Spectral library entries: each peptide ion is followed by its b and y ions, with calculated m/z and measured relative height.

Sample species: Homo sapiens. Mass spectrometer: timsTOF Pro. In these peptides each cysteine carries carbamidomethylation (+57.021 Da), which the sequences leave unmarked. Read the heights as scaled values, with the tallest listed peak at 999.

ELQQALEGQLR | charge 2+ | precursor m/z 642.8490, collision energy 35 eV
288.203:343 "y2"
416.262:296 "y3"
473.283:372 "y4"
499.251:207 "b4"
570.288:212 "b5"
602.326:593 "y5"
715.410:999 "y6"
786.447:643 "y7"
812.415:406 "b7"
914.505:152 "y8"
997.495:284 "b9"
1042.564:262 "y9"

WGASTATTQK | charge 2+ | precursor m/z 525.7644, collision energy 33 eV
244.108:873 "b2"
275.171:827 "y2"
376.219:574 "y3"
402.177:103 "b4"
477.267:941 "y4"
548.304:999 "y5"
574.262:517 "b6"
649.352:413 "y6"
736.384:769 "y7"
807.421:517 "y8"
864.442:655 "y9"

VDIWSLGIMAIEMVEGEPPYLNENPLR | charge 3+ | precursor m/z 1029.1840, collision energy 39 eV
499.299:344 "y4"
514.266:396 "b4"
601.298:132 "b5"
606.822:999 "y10++"
628.341:402 "y5"
714.382:444 "b6"
855.468:111 "y7"
884.488:412 "b8"
1000.493:418 "y17++"
1212.637:391 "y10"
1379.683:370 "y24++"
1398.701:285 "y12"

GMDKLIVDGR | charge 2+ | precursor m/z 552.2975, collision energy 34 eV
232.140:264 "y2"
304.096:632 "b3"
446.236:999 "y4"
545.275:470 "b5"
559.320:619 "y5"
658.359:599 "b6"
672.404:786 "y6"
800.499:309 "y7"
915.526:329 "y8"

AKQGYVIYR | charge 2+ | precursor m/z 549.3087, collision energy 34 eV
328.198:313 "b3"
338.182:334 "y2"
385.219:62 "b4"
451.266:269 "y3"
550.335:445 "y4"
713.398:362 "y5"
760.435:189 "b7"
770.420:999 "y6"
898.478:846 "y7"
1026.573:153 "y8"

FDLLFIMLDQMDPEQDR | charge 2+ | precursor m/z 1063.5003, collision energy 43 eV
263.103:792 "b2"
376.187:884 "b3"
489.271:678 "b4"
547.247:999 "y4"
636.339:551 "b5"
644.300:964 "y5"
749.423:643 "b6"
759.327:218 "y6"
880.464:712 "b7"
890.367:494 "y7"
1018.426:620 "y8"
1108.575:700 "b9"
1133.453:632 "y9"
1236.633:609 "b10"
1246.537:597 "y10"
1367.674:551 "b11"
1377.577:907 "y11"
1637.730:402 "y13"

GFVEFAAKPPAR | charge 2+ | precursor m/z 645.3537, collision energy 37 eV
205.097:568 "b2"
304.166:724 "b3"
433.208:651 "b4"
440.262:760 "y4"
568.357:752 "y5"
639.394:697 "y6"
651.314:623 "b6"
710.431:907 "y7"
722.351:183 "b7"
857.499:532 "y8"
986.542:999 "y9"
1085.610:550 "y10"

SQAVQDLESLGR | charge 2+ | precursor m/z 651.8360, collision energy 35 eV
216.098:206 "b2"
287.135:999 "b3"
386.203:260 "b4"
432.257:298 "y4"
561.299:243 "y5"
674.383:441 "y6"
789.410:399 "y7"
917.469:189 "y8"
1087.574:306 "y10"

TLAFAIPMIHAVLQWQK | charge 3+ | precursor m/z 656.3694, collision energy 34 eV
215.139:884 "b2"
589.309:735 "y4"
675.871:700 "y11++"
872.499:999 "y7"
1009.558:620 "y8"
1350.735:436 "y11"

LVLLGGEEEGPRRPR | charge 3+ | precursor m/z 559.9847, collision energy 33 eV
213.160:152 "b2"
272.172:293 "y2"
369.728:351 "y6++"
498.770:261 "y8++"
563.292:242 "y9++"
591.802:131 "y10++"
620.313:152 "y11++"
676.855:999 "y12++"
681.427:133 "y5"
703.891:179 "b13++"
733.397:469 "y13++"

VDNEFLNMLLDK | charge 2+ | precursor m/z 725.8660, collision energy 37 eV
215.103:755 "b2"
262.140:525 "y2"
329.146:762 "b3"
375.224:733 "y3"
458.188:467 "b4"
488.308:633 "y4"
605.257:345 "b5"
619.348:503 "y5"
718.341:532 "b6"
733.391:999 "y6"
846.475:575 "y7"
993.544:302 "y8"
1122.586:288 "y9"
1236.629:244 "y10"

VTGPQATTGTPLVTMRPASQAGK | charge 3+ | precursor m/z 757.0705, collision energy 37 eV
355.198:512 "b4"
483.256:553 "b5"
554.293:578 "b6"
573.308:421 "y11++"
655.341:818 "b7"
678.377:784 "y13++"
728.901:719 "y14++"
757.411:999 "y15++"
807.935:850 "y16++"
814.453:446 "y8"
858.459:966 "y17++"
893.978:850 "y18++"
958.007:759 "y19++"
1006.533:660 "y20++"
1035.044:826 "y21++"
1046.541:429 "y10"
1355.746:314 "y13"